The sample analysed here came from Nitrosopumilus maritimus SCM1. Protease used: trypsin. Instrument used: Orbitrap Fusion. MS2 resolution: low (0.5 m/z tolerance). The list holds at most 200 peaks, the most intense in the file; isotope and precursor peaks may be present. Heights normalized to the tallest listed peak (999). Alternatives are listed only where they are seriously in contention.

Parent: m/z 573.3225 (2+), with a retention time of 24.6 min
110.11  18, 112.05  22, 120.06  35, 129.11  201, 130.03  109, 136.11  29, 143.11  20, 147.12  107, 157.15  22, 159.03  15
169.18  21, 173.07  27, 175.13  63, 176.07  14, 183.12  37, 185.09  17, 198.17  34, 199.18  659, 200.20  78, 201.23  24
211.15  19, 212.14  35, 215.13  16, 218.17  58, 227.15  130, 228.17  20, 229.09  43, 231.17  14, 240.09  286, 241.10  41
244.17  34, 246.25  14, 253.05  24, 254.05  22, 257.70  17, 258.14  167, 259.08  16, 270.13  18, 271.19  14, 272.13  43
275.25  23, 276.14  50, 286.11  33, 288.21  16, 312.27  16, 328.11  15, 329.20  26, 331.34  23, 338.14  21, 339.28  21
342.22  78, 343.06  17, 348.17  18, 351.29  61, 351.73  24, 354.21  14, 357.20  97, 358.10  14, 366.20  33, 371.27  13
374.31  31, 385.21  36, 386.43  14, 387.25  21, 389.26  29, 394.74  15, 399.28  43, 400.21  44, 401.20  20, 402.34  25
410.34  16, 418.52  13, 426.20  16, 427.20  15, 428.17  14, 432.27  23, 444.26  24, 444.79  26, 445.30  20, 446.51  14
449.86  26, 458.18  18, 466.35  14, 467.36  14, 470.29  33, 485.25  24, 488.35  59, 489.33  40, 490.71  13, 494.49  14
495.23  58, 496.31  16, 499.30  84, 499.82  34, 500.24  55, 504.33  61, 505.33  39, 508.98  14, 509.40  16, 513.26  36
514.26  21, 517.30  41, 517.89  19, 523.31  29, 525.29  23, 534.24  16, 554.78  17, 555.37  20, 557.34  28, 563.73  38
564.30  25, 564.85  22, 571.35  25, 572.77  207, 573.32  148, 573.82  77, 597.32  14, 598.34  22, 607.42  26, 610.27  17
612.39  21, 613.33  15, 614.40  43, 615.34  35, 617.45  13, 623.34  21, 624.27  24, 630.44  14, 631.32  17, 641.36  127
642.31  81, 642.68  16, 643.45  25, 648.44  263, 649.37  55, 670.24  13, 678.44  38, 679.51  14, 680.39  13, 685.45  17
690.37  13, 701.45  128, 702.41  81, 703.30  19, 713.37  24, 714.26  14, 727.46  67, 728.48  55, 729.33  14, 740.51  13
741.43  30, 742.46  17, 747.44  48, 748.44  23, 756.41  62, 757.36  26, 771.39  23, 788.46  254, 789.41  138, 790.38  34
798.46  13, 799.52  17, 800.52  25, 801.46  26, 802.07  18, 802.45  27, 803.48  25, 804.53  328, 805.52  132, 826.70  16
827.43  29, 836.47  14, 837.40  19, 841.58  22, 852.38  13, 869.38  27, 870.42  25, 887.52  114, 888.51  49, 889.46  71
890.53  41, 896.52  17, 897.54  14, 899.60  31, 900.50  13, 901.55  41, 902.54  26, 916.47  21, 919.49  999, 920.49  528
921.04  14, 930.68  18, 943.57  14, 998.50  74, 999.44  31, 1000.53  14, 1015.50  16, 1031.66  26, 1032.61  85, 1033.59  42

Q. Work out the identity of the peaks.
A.
157.15 y1-18
175.13 y1
199.18 a2
227.15 b2
342.22 b3
387.25 y3
399.28 b4
488.35 y4
648.44 y5
649.37 y5+i
741.43 b7-18
742.46 b7-18+i
747.44 y6
748.44 y6+i
804.53 y7
805.52 y7+i
919.49 y8
920.49 y8+i
1032.61 y9
1033.59 y9+i

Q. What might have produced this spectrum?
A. {"LIDGVC(+57.02)TVIR": 0.99}

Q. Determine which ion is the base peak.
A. m/z 919.49: y8, the last 8 residues (DGVCTVIR), charge 1+.

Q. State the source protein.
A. Fibronectin type III domain protein (Nmar_1047, A9A3L1), residues 888 to 897.

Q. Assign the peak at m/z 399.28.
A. Ion b4 is the peak at m/z 399.28: the first 4 residues (LIDG), charge 1+.

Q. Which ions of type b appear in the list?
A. b2, b3 and b4.